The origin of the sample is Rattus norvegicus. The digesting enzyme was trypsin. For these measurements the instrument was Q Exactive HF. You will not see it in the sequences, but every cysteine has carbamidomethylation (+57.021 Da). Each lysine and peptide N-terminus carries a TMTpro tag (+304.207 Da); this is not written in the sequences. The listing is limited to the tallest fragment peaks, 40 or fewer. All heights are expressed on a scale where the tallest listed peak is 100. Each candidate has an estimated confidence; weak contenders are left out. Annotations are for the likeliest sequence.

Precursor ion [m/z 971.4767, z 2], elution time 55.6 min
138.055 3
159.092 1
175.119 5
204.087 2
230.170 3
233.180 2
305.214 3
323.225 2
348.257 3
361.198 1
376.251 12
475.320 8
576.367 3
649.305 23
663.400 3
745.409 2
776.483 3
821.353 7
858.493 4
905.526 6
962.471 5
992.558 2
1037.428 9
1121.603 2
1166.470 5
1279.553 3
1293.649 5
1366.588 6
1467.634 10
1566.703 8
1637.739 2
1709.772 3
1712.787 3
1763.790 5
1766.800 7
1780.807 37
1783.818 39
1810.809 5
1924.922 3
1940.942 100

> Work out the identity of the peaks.
175.119: y1 | 361.198: y2 | 649.305: y5 | 821.353: y7 | 1037.428: y9 | 1166.470: y10 | 1279.553: y11 | 1366.588: y12 | 1467.634: y13 | 1566.703: y14 | 376.251: b1 | 475.320: b2 | 576.367: b3 | 663.400: b4 | 776.483: b5 | 905.526: b6 | 992.558: b7 | 1121.603: b8 | 1293.649: b10 | 348.257: a1 | 962.471: prec-H2O^2 | 159.092: imm(W) | 305.214: cleaved tag

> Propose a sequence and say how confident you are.
AVTSLESEGDSNSWR (high)

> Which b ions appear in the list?
b1, b2, b3, b4, b5, b6, b7, b8 and b10.

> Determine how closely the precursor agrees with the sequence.
A theoretical m/z of 971.4773 puts the error at -0.6 ppm.